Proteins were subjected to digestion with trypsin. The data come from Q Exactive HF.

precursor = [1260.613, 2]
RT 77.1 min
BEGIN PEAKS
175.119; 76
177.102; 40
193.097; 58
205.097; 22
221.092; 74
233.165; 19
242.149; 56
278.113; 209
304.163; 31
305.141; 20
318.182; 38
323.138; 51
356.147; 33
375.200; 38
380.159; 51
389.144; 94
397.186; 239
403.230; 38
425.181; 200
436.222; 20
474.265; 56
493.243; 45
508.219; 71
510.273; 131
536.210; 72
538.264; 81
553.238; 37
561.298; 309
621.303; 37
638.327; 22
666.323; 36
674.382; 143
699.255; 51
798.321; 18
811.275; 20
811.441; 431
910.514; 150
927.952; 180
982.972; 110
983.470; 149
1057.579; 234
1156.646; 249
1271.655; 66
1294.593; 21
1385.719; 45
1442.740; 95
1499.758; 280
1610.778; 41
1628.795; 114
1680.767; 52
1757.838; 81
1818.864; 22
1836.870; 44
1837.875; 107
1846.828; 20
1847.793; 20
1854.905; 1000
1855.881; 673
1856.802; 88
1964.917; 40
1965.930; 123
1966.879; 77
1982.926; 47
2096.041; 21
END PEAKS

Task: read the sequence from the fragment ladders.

For precursor m/z 1260.613 and charge 2+: neutral mass 2519.211 Da.

Series: y; read from: C-terminus; start: water plus a proton (19.018):
y1 175.119: +156.101 = R
y2 304.163: +129.044 = E
y3 403.230: +99.067 = V
y4 474.265: +71.035 = A
y5 561.298: +87.033 = S
y6 674.382: +113.084 = L/I
y7 811.441: +137.059 = H
y8 910.514: +99.073 = V
y9 1057.579: +147.065 = F
y10 1156.646: +99.067 = V
y12 1385.719: +229.073 = perhaps D + N (order unknown)
y13 1442.740: +57.021 = G
y14 1499.758: +57.018 = G
y15 1628.795: +129.037 = E
y16 1757.838: +129.043 = E
y17 1854.905: +97.067 = P
y19 2096.041: +241.136 = perhaps L/I + Q (order unknown)
Between the last y ion and the whole peptide (MH+): 424.18 = residues left unassigned

b ladder, starting at 1.007 for a proton, read from the N-terminus:
b2 221.092: +220.085 = perhaps G + Y (order unknown)
b3 278.113: +57.021 = G
b4 425.181: +147.068 = F
b5 538.264: +113.083 = L/I
b6 666.323: +128.059 = Q
b? 1846.828: +1180.505 = residues left unassigned

What the steps support is {220.085}GFLQPEEGG{229.073}VFVHLSAVER; they leave the rest open. L is written for L/I.

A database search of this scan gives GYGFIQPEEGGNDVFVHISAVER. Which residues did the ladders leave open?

- GY: calculated 220.085, observed 220.085
- ND: calculated 229.070, observed 229.073
The peptide's calculated mass is 2519.208 Da.

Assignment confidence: near certain, 99%
Interpreted peaks:
* 175.12 = y1
* 304.16 = y2
* 403.23 = y3
* 474.27 = y4
* 561.30 = y5
* 674.38 = y6
* 811.44 = y7
* 910.51 = y8
* 1057.58 = y9
* 1156.65 = y10
* 1385.72 = y12
* 1442.74 = y13
* 1499.76 = y14
* 1628.80 = y15
* 1757.84 = y16
* 1854.91 = y17
* 927.95 = y17²⁺
* 2096.04 = y19
* 221.09 = b2
* 278.11 = b3
* 425.18 = b4
* 538.26 = b5
* 666.32 = b6
* 1846.83 = b17
* 1610.78 = y15-H2O
* 1836.87 = y17-H2O
* 1837.88 = y17-NH3
* 1965.93 = y18-NH3
* 982.97 = y18-H2O²⁺
* 983.47 = y18-NH3²⁺
* 193.10 = a2
* 397.19 = a4
* 510.27 = a5
* 638.33 = a6
* 177.10 = int GF-CO
* 205.10 = int GF
* 242.15 = int IQ
* 318.18 = int GFI
* 356.15 = int PEE